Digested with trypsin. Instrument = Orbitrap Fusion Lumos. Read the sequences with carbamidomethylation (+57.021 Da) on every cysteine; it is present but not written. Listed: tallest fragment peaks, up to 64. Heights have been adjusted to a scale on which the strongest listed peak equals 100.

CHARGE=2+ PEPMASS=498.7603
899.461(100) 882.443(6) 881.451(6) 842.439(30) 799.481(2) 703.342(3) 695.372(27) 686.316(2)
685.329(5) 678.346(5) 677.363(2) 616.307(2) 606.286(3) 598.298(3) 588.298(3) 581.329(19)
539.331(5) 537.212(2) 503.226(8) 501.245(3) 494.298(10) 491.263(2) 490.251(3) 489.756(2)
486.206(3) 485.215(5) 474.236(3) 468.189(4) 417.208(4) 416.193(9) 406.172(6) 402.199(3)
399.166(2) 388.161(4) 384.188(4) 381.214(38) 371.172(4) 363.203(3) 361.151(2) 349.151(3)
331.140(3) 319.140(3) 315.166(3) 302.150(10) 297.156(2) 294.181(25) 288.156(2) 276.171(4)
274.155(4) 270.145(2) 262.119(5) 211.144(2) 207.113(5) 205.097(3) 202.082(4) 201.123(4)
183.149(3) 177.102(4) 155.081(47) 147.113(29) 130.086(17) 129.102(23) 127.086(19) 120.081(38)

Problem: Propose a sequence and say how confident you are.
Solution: PGFNSLSFK
Confidence in the match: 99%

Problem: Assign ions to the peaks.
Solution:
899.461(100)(y8) 882.443(6)(y8-NH3) 881.451(6)(y8-H2O) 842.439(30)(y7) 799.481(2)(n/a) 703.342(3)(b7) 695.372(27)(y6) 686.316(2)(b7-NH3)
685.329(5)(b7-H2O) 678.346(5)(y6-NH3) 677.363(2)(y6-H2O) 616.307(2)(b6) 606.286(3)(n/a) 598.298(3)(b6-H2O) 588.298(3)(n/a) 581.329(19)(y5)
539.331(5)(n/a) 537.212(2)(n/a) 503.226(8)(b5) 501.245(3)(n/a) 494.298(10)(y4) 491.263(2)(n/a) 490.251(3)(precursor-NH3++) 489.756(2)(precursor-H2O++)
486.206(3)(n/a) 485.215(5)(b5-H2O) 474.236(3)(n/a) 468.189(4)(n/a) 417.208(4)(n/a) 416.193(9)(b4) 406.172(6)(int. GFNS) 402.199(3)(int. NSLS)
399.166(2)(b4-NH3) 388.161(4)(n/a) 384.188(4)(n/a) 381.214(38)(y3) 371.172(4)(n/a) 363.203(3)(y3-H2O) 361.151(2)(n/a) 349.151(3)(int. FNS)
331.140(3)(int. FNS-H2O) 319.140(3)(int. GFN) 315.166(3)(int. NSL) 302.150(10)(b3) 297.156(2)(int. NSL-H2O) 294.181(25)(y2) 288.156(2)(int. SLS) 276.171(4)(y2-H2O)
274.155(4)(a3) 270.145(2)(int. SLS-H2O) 262.119(5)(int. FN) 211.144(2)(n/a) 207.113(5)(n/a) 205.097(3)(int. GF) 202.082(4)(int. NS) 201.123(4)(int. SL)
183.149(3)(n/a) 177.102(4)(int. GF-CO) 155.081(47)(b2) 147.113(29)(y1) 130.086(17)(y1-NH3) 129.102(23)(y1-H2O) 127.086(19)(a2) 120.081(38)(F immonium)